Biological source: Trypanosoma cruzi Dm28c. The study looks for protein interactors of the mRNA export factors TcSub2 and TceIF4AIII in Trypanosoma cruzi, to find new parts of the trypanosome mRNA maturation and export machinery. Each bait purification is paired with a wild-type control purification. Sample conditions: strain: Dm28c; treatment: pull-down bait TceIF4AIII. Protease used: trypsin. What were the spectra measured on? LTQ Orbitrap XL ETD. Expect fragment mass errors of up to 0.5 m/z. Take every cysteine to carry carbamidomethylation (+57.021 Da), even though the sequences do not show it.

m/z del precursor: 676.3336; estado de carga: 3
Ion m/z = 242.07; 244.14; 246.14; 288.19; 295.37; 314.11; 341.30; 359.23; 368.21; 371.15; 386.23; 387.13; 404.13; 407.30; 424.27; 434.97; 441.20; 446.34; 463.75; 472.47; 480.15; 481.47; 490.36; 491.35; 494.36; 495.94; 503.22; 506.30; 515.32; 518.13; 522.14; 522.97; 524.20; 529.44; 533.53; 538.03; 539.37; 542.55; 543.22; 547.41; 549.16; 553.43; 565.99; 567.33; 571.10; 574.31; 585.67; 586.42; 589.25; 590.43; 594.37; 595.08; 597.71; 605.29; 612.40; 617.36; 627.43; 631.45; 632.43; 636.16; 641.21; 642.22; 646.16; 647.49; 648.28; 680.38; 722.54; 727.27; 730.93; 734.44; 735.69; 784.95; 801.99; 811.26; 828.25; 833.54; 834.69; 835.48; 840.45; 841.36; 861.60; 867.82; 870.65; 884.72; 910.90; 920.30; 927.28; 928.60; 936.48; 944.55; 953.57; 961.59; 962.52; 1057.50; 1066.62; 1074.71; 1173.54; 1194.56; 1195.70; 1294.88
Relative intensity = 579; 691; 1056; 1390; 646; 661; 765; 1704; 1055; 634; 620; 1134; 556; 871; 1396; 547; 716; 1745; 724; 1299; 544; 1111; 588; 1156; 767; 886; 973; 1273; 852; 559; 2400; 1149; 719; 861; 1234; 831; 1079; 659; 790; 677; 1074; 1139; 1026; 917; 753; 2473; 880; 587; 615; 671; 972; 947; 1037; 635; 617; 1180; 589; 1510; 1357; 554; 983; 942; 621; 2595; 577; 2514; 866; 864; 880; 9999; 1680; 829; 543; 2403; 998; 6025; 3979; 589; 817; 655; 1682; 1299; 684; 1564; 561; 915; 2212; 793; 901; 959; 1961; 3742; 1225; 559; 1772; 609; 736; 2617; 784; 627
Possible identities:
* TSAFCICLLQVCQSALR	99%
Elemental formula: C85H143N25O26S3 | Cleavages seen: 15 of 16 | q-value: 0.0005 | From protein: Probable eukaryotic initiation factor 4A (TCDM_08391, V5ASE8) | Position in protein: 74-90 | Species: Trypanosoma cruzi | Observed mass: 2025.979 Da
Assigned peaks: 288.19 is y2, 341.30 is y3-H2O, 359.23 is y3, 407.30 is b4, 446.34 is y4, 472.47 is y8-H2O(2+), 481.47 is y8(2+), 538.03 is y9(2+), 567.33 is b5, 574.31 is y5, 594.37 is y10(2+), 647.49 is b11(2+), 680.38 is b6, 730.93 is y12(2+), 734.44 is y6, 801.99 is y13-H2O(2+), 811.26 is y13(2+), 833.54 is y7, 834.69 is y7 M+1, 840.45 is b7, 861.60 is b15-H2O(2+), 870.65 is b15(2+), 884.72 is y14(2+), 920.30 is y15(2+), 927.28 is b16(2+), 944.55 is y8-NH3, 953.57 is b8, 961.59 is y8, 962.52 is y8 M+1, 1066.62 is b9, 1074.71 is y9, 1194.56 is b10, 1195.70 is b10 M+1